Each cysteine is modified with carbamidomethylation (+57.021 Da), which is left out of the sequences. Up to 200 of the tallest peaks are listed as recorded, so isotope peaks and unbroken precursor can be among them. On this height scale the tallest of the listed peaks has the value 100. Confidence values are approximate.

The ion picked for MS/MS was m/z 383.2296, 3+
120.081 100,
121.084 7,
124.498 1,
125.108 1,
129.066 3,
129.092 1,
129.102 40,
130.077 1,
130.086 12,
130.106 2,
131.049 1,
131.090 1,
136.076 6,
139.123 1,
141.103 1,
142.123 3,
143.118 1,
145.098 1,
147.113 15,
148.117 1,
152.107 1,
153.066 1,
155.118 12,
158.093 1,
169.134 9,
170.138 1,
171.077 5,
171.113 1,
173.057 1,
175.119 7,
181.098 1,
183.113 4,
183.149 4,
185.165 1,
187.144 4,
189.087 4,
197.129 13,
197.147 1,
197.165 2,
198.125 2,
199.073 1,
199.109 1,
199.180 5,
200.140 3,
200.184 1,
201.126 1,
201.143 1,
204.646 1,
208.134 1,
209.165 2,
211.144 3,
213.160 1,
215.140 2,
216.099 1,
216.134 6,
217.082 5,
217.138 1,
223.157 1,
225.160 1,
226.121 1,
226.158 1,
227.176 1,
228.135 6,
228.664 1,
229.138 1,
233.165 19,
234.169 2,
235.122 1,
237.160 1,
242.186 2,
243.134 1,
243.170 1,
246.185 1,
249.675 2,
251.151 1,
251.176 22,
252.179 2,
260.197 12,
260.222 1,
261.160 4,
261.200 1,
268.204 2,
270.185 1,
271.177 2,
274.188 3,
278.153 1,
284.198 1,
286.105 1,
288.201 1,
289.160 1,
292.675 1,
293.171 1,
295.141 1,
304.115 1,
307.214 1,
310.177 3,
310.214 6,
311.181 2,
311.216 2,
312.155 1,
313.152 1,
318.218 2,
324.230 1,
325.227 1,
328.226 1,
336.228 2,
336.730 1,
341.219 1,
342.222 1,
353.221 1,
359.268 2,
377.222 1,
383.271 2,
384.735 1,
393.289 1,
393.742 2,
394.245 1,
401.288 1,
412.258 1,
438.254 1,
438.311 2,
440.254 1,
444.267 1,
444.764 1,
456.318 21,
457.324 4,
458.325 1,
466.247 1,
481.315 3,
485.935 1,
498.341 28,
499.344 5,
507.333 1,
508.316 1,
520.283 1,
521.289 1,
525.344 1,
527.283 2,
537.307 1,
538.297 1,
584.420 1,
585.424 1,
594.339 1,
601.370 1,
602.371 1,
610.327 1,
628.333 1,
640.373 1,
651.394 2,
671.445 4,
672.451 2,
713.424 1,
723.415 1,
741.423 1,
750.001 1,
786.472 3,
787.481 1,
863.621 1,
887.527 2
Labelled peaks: immonium F (120.081) | immonium F 13C (121.084) | y1-H2O (129.102) | y1-NH3 (130.086) | y1-H2O 13C (130.106) | y1-NH3 13C (131.090) | y1 (147.113) | y1 13C (148.117) | internal PV-CO (169.134) | internal PV-CO 13C (170.138) | internal VL-CO (185.165) | internal LT-CO (187.144) | internal TD-CO (189.087) | internal PV (197.129) | internal SK-H2O (198.125) | internal TD-H2O (199.073) | internal VL (213.160) | internal LT (215.140) | internal SK (216.134) | internal TD (217.082) | internal SK 13C (217.138) | internal KP (226.158) | y4^2+ (228.664) | a2 (233.165) | a2 13C (234.169) | y2-H2O (242.186) | y2-NH3 (243.170) | y2 (260.197) | b2 (261.160) | y2 13C (261.200) | y5-NH3^2+ (284.198) | internal TDS-H2O (286.105) | internal TDS (304.115) | internal PVL (310.214) | internal PVL 13C (311.216) | internal KPV (325.227) | y6^2+ (336.228) | y6^2+ 13C (336.730) | y3 (359.268) | precursor-H2O^3+ (377.222) | y7^2+ (393.742) | y7^2+ 13C (394.245) | internal SKPV (412.258) | y4-H2O (438.311) | y8^2+ (444.267) | y8^2+ 13C (444.764) | y4 (456.318) | y4 13C (457.324) | y4 13C2 (458.325) | y5 (584.420) | y5 13C (585.424) | y6 (671.445) | y6 13C (672.451) | y7 (786.472) | y7 13C (787.481) | y8 (887.527)
First choice: FLTDSKPVLK
Confidence: 0.99
Precursor mass error: +1.8 ppm; Intensity explained: 64%; Backbone bonds with an ion: 8 of 9; Measured neutral mass: 1146.667 Da; Order not fixed by the main ion series: F1-L2

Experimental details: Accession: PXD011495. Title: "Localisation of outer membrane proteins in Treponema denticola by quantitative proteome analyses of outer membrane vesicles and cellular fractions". The sample comes from Treponema denticola ATCC 35405. Proteins were digested with trypsin. Measured on Q Exactive (HCD).